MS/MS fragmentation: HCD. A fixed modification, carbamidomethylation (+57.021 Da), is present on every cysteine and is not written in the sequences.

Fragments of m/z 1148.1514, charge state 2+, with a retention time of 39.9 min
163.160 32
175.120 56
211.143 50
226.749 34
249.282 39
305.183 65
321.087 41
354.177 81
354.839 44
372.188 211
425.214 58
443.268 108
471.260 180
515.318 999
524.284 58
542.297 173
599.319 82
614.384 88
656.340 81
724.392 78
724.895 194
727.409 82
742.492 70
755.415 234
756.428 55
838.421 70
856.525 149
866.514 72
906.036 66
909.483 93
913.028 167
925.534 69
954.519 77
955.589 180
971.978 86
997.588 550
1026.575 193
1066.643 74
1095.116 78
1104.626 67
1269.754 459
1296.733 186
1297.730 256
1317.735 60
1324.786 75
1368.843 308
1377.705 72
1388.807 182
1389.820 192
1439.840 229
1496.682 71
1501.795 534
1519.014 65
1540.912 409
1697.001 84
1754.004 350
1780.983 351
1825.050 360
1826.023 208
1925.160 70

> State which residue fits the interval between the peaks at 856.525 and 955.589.
That is a gap of 99.064, so it matches valine (V) (residue mass 99.068).

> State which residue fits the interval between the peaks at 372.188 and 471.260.
It works out to 99.072, which fits valine (V) (residue mass 99.068).

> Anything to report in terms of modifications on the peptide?
Negative.

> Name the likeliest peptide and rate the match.
GGVSAVAGGVTAVGSAVVNKVPLTGK - 0.99

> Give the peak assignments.
211.143 (internal-PL); 305.183 (y3); 354.177 (b5-H2O); 372.188 (b5); 471.260 (b6); 515.318 (y5); 524.284 (b7-H2O); 542.297 (b7); 599.319 (b8); 614.384 (y6); 656.340 (b9); 727.409 (a10); 742.492 (y7); 755.415 (b10); 856.525 (y8); 909.483 (b12-H2O); 913.028 (y20++); 955.589 (y9); 1026.575 (b13); 1269.754 (y13); 1368.843 (y14); 1439.840 (y15); 1540.912 (y16); 1697.001 (y18); 1754.004 (y19); 1780.983 (b21); 1825.050 (y20)

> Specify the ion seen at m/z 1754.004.
You are looking at y19 at m/z 1754.004, which corresponds to the last 19 residues (GGVTAVGSAVVNKVPLTGK), charge 1+.

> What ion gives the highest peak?
You are looking at y5 at m/z 515.318, which corresponds to the last 5 residues (PLTGK), charge 1+.

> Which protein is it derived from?
Transmembrane protein 263 (TMEM263, Q8WUH6), residues 85 to 110.